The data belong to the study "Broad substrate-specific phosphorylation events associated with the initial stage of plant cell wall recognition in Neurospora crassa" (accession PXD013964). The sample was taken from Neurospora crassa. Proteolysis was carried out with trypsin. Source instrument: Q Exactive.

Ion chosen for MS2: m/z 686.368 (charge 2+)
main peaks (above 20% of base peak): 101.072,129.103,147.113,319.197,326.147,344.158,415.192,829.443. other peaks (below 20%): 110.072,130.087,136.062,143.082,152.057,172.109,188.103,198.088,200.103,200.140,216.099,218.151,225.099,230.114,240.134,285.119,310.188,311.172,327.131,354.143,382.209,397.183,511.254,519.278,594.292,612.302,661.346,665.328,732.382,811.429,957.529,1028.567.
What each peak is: y(1) at 147.113, y(2) at 218.151, y(3) at 319.197, y(5) at 519.278, y(7) at 661.346, y(8) at 732.382, y(9) at 829.443, y(10) at 957.529, y(11) at 1028.567, b(2) at 216.099, b(3) at 344.158, b(4) at 415.192, y(1)-H2O at 129.103, y(1)-NH3 at 130.087, y(2)-H2O at 200.140, y(9)-H2O at 811.429, b(2)-H2O at 198.088, b(3)-H2O at 326.147, b(3)-NH3 at 327.131, b(4)-H2O at 397.183, a(2) at 188.103, internal AA at 143.082, internal QA-CO at 172.109, internal QA at 200.103, internal TQ at 230.114, internal PAA at 240.134, internal PAAA at 311.172, internal PAAAA at 382.209, internal PAAAAE at 511.254, immonium Q at 101.072
Hits:
1. NTQAKPAAAAETAK - 99%
PTMs: none | Elemental formula: C57H98N18O21 | Share of listed intensity explained: 86% | Bond coverage: 10 of 13 | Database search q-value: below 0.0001 | Measured neutral mass: 1370.721 Da | Order not shown by the fragments: N1-T2, A10-E11